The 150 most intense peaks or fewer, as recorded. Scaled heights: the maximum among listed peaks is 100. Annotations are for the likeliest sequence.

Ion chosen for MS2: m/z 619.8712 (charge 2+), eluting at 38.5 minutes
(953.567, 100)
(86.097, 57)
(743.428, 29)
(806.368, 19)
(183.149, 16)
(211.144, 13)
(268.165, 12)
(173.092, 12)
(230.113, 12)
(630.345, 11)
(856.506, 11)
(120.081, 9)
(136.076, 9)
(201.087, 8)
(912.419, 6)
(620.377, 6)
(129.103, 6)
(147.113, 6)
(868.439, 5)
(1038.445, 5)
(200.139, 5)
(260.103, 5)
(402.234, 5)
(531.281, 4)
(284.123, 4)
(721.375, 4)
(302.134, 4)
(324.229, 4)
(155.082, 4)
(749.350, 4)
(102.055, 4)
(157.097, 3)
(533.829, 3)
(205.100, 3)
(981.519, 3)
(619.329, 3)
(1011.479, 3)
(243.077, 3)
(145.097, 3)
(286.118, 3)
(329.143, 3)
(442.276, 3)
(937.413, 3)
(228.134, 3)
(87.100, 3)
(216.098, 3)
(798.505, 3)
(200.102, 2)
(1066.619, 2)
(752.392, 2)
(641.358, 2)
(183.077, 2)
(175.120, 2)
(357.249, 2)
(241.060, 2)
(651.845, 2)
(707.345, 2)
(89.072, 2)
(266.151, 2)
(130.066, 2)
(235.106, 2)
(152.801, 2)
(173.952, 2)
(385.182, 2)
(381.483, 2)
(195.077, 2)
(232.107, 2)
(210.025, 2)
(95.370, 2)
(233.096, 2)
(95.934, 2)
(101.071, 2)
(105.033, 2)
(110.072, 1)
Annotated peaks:
  147.113 y1 +K
  402.234 y4 +TGP
  531.281 y5 +E
  630.345 y6 +V
  743.428 y7 +L
  856.506 y8 +L
  953.567 y9 +P
  533.829 y10(2+) +I
  173.092 b2 +AT
  129.103 y1-H2O
  155.082 b2-H2O
  268.165 b3-H2O
  145.097 a2
  183.149 internal IP-CO
  211.144 internal IP
  324.229 internal IPL
  86.097 L/I immonium
  102.055 E immonium
  87.100 L/I immonium isotope
Proposed peptides:
1. ATIPLLVETGPK [near certain, 99%]
Mods: none | Calculated monoisotopic mass: 1237.7282 Da | Error: -0.3 ppm | Bond coverage: 8 of 11 | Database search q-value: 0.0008 | Observed mass: 1237.728 Da | Residues whose order the peaks leave open: A1-T2, T9-P11

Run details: Proteins were proteolysed with trypsin. Data were collected on Q Exactive Plus.